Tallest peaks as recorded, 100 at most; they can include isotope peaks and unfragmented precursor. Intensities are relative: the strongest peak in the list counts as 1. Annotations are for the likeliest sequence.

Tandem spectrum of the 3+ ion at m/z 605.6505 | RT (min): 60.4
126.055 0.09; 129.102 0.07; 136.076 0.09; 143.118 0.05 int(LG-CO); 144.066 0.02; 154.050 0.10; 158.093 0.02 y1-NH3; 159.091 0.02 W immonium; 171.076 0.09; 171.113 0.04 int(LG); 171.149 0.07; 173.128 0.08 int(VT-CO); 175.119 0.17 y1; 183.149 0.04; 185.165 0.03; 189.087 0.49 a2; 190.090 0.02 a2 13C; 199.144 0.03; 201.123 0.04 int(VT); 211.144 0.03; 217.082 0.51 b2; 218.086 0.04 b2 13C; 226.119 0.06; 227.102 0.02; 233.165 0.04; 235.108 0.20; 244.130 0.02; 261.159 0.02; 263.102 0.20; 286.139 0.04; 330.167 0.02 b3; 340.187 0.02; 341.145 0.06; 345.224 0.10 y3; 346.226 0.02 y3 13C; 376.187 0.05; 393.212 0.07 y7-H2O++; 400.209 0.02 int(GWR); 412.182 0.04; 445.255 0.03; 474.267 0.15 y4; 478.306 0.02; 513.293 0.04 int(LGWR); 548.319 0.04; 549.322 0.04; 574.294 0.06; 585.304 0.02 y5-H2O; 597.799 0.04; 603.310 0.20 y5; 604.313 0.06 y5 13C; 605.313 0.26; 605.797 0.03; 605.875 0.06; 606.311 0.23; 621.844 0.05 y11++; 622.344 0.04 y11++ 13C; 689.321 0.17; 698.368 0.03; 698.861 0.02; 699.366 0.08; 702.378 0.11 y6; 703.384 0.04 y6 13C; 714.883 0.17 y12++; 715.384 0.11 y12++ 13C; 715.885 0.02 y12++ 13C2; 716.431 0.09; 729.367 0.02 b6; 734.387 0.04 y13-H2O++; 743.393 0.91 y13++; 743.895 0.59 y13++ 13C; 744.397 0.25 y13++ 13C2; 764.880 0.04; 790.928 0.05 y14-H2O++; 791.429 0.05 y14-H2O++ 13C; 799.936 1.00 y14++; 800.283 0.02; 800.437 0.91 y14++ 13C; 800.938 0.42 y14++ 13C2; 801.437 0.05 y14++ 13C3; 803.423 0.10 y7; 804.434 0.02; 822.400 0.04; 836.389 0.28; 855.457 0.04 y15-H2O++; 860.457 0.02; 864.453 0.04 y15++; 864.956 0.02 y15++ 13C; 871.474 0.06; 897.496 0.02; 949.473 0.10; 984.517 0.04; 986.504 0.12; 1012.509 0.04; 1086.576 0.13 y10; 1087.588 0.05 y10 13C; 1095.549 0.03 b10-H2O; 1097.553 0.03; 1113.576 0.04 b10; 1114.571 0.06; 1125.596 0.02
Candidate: SELGWRPSVTVEEGLR
Confidence: confident
Alternative assignments: nothing close
Chemical formula: C79H127N23O26
Calculated mass: 1813.9323 Da
Mass error: -1.4 ppm
Explained intensity: 68%
Cleavages seen: 12 of 15
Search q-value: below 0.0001
Taxon: Paracoccus denitrificans
Neutral mass: 1813.930 Da
Residues whose order the peaks leave open: P7-V9, G14-L15
Looks chimeric with: DFLFDEAQAR, 2+, precursor 606.29. Ions: b2 263.10, b3 376.19, y4 445.26, y5 574.29, y6 689.32, y7 836.39, y8 949.47

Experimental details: The sample was prepared from Paracoccus denitrificans SD1. Sample conditions: material: cells. The digesting enzyme was trypsin. The spectra come from Orbitrap Exploris 480, and fragmentation was by HCD.